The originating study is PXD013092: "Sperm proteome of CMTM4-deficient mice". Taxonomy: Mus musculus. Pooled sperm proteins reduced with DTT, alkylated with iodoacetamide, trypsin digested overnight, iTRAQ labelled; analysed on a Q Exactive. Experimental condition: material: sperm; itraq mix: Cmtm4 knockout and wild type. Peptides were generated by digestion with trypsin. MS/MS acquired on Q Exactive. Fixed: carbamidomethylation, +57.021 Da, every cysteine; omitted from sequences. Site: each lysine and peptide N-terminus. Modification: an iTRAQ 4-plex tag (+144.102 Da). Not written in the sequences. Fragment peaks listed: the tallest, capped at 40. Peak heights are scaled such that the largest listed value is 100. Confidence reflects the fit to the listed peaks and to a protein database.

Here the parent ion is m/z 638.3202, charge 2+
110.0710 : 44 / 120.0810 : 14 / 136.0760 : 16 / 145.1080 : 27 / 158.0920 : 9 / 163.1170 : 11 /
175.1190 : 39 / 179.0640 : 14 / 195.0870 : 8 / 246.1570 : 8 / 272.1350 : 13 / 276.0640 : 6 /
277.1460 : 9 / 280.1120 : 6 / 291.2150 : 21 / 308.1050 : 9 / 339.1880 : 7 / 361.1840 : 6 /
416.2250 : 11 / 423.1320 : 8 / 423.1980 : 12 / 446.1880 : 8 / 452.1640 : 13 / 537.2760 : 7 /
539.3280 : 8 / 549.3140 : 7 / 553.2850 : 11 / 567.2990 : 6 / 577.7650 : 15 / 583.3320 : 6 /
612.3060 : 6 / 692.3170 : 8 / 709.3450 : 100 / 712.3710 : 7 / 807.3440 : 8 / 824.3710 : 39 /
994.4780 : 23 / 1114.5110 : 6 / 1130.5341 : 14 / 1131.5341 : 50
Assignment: HGIN[+0.9840]CFINR
How sure: 0.99
Not ruled out: -
Molecular formula: C52[13C]3H86N17[15N]O15S
Calculated monoisotopic mass: 1274.6312 Da
Error: -4.2 ppm
Intensity explained: 58%
Backbone bonds with an ion: 6 of 8
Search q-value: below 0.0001
Neutral mass: 1274.626 Da
Order taken from the database: F6-N8
Ions assigned: y1 175.1190 | y4 549.3140 | y5 709.3450 | y6 824.3710 | y8 994.4780 | b2 339.1880 | b4 567.2990 | y1-NH3 158.0920 | y2-NH3 272.1350 | y5-NH3 692.3170 | y6-NH3 807.3440 | int(N[+0.9840]C) 276.0640 | int(CF-CO) 280.1120 | int(CF) 308.1050 | int(N[+0.9840]CF) 423.1320 | imm H 110.0710 | imm F 120.0810 | intact tag 145.1080